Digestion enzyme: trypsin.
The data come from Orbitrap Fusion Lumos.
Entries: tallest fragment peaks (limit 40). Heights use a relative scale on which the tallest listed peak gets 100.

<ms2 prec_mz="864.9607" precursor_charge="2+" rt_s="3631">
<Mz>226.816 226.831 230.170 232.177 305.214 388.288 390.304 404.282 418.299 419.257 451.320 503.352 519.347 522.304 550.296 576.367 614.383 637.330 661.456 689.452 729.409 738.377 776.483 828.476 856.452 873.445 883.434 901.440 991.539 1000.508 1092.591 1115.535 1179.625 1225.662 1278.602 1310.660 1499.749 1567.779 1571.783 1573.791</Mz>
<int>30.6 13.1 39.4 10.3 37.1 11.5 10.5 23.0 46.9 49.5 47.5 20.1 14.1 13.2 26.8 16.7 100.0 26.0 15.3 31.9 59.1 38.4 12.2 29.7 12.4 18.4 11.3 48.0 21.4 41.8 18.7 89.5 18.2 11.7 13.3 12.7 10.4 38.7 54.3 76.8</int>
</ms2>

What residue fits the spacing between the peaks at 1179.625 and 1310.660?
The residue mass of methionine (M) is 131.040, which matches the gap of 131.035.

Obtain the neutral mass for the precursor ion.
1727.907 Da, obtained as 2 × (m/z − 1.00728).

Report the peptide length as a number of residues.
9 residues long.

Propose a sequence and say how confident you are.
[TMTpro]-NMSTYVDYK[TMTpro]
Conf.: confident

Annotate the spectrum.
305.214: whole tag; 419.257: b1; 451.320: y1; 522.304: a2; 550.296: b2; 614.383: y2; 637.330: b3; 729.409: y3; 738.377: b4; 828.476: y4; 856.452: precursor-NH3²⁺; 873.445: a5; 883.434: b5-H2O; 901.440: b5; 991.539: y5; 1000.508: b6; 1092.591: y6; 1115.535: b7; 1179.625: y7; 1278.602: b8; 1310.660: y8

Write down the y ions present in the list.
y1, y2, y3, y4, y5, y6, y7 and y8.